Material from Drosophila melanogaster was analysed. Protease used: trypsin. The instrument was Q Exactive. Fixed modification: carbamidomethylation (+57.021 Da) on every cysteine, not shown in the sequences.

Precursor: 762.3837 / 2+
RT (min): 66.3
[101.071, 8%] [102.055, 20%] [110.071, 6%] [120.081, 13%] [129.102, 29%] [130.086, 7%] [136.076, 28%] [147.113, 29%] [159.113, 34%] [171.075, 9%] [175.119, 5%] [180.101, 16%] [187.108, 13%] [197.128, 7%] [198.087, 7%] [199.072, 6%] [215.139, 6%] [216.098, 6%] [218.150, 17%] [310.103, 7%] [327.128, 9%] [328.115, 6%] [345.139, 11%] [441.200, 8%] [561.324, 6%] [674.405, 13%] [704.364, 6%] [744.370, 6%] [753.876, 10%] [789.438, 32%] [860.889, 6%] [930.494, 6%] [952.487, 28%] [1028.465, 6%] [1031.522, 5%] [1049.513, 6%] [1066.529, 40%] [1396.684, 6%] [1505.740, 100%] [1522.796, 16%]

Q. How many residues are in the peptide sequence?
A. A total of 13 residues.

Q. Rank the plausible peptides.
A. QSELNYDLTEIAK (confidence 99%)

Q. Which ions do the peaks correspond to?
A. 147.11 is y1, 218.15 is y2, 561.32 is y5, 674.41 is y6, 789.44 is y7, 952.49 is y8, 1066.53 is y9, 216.10 is b2, 345.14 is b3, 129.10 is y1-H2O, 130.09 is y1-NH3, 1049.51 is y9-NH3, 198.09 is b2-H2O, 199.07 is b2-NH3, 327.13 is b3-H2O, 328.12 is b3-NH3, 441.20 is b4-NH3, 101.07 is a1, 753.88 is parent-NH3²⁺, 197.13 is internal LT-H2O, 215.14 is internal LT, 102.06 is imm(E), 136.08 is imm(Y)

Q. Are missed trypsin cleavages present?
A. Count: 0.

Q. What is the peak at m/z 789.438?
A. m/z 789.438 is due to y7, that is, the last 7 residues (DLTEIAK), charge 1+.

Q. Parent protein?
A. Lethal (2) 41Ab, isoform A (l(2)41Ab, A0A0B7P7M6), residues 856 to 868 (other genes whose proteins hold it: 1).

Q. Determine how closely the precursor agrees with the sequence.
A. Expected m/z 762.3830; deviation +0.9 ppm.